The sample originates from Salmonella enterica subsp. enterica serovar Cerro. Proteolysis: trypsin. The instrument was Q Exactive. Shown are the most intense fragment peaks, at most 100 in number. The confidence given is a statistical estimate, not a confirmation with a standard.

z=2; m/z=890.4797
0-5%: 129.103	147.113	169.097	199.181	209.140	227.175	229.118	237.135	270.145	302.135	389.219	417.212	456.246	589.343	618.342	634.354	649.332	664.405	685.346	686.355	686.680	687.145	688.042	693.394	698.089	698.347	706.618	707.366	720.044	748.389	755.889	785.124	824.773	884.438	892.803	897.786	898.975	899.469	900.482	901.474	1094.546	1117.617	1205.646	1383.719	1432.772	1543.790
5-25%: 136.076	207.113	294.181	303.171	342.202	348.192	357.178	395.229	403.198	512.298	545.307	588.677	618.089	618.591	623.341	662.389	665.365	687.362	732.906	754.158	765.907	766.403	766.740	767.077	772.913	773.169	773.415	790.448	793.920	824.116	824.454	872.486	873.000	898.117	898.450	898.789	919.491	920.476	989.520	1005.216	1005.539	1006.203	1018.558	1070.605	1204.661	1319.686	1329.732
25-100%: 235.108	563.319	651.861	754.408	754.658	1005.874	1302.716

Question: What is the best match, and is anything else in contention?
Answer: {"YALLDSVVEQVPATFK": "confident, 99%"}

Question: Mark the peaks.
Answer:
563.319 y5
235.108 b2
1018.558 y9
348.192 b3
1319.686 y12
919.491 y8
662.389 y6
207.113 a2
136.076 imm. Y
545.307 y5-H2O
342.202 LLD internal
1204.661 y11
395.229 y3
357.178 VEQ internal
294.181 y2
790.448 y7
1432.772 y13
270.145 PAT internal
1117.617 y10
901.474 y8-H2O
302.135 DSV internal
129.103 y1-H2O
456.246 VVEQ internal
147.113 y1
417.212 PATF internal

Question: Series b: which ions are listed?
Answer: b2 and b3.

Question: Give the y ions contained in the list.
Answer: y1, y2, y3, y5, y6, y7, y8, y9, y10, y11, y12 and y13.